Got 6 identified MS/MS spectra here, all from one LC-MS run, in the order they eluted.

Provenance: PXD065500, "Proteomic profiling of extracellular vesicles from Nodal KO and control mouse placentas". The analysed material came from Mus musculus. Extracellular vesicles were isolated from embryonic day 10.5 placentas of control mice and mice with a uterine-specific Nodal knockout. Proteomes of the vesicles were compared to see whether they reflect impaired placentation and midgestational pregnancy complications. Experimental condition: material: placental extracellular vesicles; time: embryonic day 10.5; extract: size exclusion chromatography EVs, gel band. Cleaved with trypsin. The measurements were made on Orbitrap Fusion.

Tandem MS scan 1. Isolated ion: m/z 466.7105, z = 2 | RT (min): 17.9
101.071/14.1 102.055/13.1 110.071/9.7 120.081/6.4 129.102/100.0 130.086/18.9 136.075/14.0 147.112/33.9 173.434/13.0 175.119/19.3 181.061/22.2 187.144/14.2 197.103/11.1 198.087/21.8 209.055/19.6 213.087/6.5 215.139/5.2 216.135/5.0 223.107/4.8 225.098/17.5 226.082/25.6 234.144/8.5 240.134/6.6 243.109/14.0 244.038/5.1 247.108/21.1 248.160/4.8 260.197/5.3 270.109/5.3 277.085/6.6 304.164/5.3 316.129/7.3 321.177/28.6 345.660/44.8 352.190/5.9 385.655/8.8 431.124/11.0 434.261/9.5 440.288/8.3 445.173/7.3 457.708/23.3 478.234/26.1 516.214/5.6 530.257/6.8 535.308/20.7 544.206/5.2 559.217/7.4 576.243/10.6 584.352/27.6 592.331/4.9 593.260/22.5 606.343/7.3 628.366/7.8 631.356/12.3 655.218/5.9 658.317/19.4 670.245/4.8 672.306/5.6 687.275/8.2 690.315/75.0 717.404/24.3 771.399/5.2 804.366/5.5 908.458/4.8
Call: QNPDGC[+58.0055]LK
ID confidence: good, 90%
Also possible: none close
Measured neutral mass: 931.406 Da
Annotation: 129.102 y1-H2O, 690.315 y6, 345.660 y6^2+, 147.112 y1, 478.234 y4, 226.082 b2-NH3, 457.708 p-H2O^2+, 593.260 y5, 130.086 y1-NH3, 225.098 b2-H2O, 101.071 a1, 243.109 b2, 431.124 int(PDGC[+58.0055]), 655.218 b6-H2O, 672.306 y6-H2O, 260.197 y2, 270.109 int(PDG), 544.206 int(PDGC[+58.0055]L)

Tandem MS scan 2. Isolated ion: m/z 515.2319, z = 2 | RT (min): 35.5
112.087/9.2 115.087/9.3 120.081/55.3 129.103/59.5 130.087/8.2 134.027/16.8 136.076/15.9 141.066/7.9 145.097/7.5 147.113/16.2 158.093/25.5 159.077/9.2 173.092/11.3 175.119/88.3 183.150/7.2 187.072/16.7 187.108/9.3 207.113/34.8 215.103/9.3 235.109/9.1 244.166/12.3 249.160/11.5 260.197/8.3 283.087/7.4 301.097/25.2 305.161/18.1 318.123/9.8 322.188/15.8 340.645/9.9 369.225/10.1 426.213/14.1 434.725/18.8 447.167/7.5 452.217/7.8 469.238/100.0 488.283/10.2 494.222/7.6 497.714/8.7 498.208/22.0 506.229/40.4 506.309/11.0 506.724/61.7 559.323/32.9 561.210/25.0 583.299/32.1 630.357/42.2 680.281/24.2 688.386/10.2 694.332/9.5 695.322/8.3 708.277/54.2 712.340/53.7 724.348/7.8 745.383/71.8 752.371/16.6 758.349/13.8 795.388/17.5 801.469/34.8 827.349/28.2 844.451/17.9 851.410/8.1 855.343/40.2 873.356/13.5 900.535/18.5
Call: C[+58.0055]RENFFR
ID confidence: good, 90%
Also possible: none close
Measured neutral mass: 1028.449 Da
Annotation: 175.119 y1, 506.724 p-NH3^2+, 120.081 imm(F), 708.277 b5, 712.340 y5, 506.229 p-H2O^2+, 855.343 b6, 583.299 y4, 827.349 a6, 158.093 y1-NH3, 301.097 b2-NH3, 561.210 b4, 680.281 a5, 434.725 y6^2+, 305.161 y2-NH3, 134.027 a1, 322.188 y2, 426.213 y6-NH3^2+, 318.123 b2, 694.332 y5-H2O, 112.087 imm(R-NH3), 695.322 y5-NH3, 851.410 y6-NH3, 447.167 b3

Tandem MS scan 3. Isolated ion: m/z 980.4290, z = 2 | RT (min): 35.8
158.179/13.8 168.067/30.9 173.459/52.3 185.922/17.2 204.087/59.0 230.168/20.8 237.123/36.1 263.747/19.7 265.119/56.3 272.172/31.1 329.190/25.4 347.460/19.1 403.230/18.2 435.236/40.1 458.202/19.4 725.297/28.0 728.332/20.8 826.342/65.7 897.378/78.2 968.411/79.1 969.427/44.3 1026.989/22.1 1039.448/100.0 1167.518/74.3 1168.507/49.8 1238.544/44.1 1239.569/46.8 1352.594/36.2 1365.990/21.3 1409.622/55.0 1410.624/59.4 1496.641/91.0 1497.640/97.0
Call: TYAQSGNAQAAATC[+58.0055]EYPR
ID confidence: good, 90%
Also possible: none close
Measured neutral mass: 1958.843 Da
Annotation: 1039.448 y9, 1497.640 y14 M+1, 1496.641 y14, 968.411 y8, 897.378 y7, 1167.518 y10, 826.342 y6, 1410.624 y13 M+1, 265.119 b2, 1409.622 y13, 1168.507 y10 M+1, 969.427 y8 M+1, 1238.544 y11, 435.236 y3, 1352.594 y12, 237.123 a2, 272.172 y2, 725.297 y5

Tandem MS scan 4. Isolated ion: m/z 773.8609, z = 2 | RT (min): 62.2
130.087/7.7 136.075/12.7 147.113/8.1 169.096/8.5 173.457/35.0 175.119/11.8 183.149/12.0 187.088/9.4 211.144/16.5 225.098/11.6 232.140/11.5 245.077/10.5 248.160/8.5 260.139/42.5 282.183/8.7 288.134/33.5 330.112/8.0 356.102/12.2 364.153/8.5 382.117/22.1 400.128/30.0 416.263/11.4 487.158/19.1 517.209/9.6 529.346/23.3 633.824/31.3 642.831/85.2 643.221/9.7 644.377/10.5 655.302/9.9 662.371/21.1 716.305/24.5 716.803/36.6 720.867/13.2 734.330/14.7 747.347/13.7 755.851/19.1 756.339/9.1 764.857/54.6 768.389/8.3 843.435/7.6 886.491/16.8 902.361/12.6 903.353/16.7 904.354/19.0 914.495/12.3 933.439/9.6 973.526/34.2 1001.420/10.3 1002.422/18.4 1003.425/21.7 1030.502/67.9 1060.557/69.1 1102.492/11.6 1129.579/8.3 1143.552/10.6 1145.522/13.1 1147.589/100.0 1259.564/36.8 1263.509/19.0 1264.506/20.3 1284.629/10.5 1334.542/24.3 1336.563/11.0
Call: C[+58.0055]THSSSIEDLALGR
ID confidence: good, 90%
Also possible: none close
Measured neutral mass: 1545.707 Da
Annotation: 1147.589 y11, 642.831 y12^2+, 1060.557 y10, 764.857 p-H2O^2+, 973.526 y9, 633.824 y12-H2O^2+, 400.128 b3, 529.346 y5, 382.117 b3-H2O, 487.158 b4, 904.354 b8 M+1, 886.491 y8, 903.353 b8, 175.119 y1, 225.098 int(HS), 232.140 y2, 416.263 y4, 245.077 int(ED), 644.377 y6, 1284.629 y12, 643.221 b6-H2O, 1129.579 y11-H2O

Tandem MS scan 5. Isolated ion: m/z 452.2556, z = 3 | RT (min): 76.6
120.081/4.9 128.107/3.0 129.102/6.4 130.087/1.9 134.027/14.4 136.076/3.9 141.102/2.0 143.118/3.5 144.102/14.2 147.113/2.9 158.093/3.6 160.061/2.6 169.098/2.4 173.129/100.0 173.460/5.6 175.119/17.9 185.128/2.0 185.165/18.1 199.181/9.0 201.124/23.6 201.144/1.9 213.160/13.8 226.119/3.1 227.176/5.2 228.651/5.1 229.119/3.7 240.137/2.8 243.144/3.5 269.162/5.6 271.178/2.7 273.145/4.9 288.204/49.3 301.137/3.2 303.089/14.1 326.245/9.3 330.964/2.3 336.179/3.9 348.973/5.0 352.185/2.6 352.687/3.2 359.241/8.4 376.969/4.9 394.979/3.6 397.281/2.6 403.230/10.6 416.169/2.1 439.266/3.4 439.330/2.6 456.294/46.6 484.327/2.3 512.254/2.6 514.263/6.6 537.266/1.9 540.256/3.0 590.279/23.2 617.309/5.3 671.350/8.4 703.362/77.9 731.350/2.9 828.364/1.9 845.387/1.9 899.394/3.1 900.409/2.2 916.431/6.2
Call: LVILANNC[+58.0055]PALR
ID confidence: good, 90%
Also possible: none close
Measured neutral mass: 1353.745 Da
Annotation: 288.204 y2, 456.294 y4, 185.165 a2, 175.119 y1, 213.160 b2, 326.245 b3, 359.241 y3, 916.431 y8, 617.309 y5, 228.651 y4^2+, 158.093 y1-NH3, 439.266 y4-NH3, 731.350 y6, 271.178 y2-NH3, 397.281 int(VILA), 439.330 b4, 828.364 y7-NH3, 845.387 y7

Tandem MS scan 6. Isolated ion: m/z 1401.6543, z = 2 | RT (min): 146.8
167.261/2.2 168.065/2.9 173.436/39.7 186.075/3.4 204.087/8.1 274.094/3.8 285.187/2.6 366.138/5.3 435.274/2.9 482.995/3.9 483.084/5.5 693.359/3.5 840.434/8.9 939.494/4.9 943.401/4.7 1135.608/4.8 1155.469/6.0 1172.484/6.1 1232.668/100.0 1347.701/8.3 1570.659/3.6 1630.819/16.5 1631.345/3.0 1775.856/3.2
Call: YSSSLYNQNDPWDPPVVFEEFLR
ID confidence: good, 90%
Also possible: none close
Theoretical neutral mass: 2801.2973 Da
Precursor error: -1.2 ppm
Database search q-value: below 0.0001
Measured neutral mass: 2801.294 Da
Annotation: 1232.668 y10, 1630.819 y13, 840.434 y6, 1347.701 y11, 1172.484 b10, 1155.469 b10-NH3, 939.494 y7, 1135.608 y9, 943.401 b8, 1570.659 b13, 693.359 y5, 435.274 y3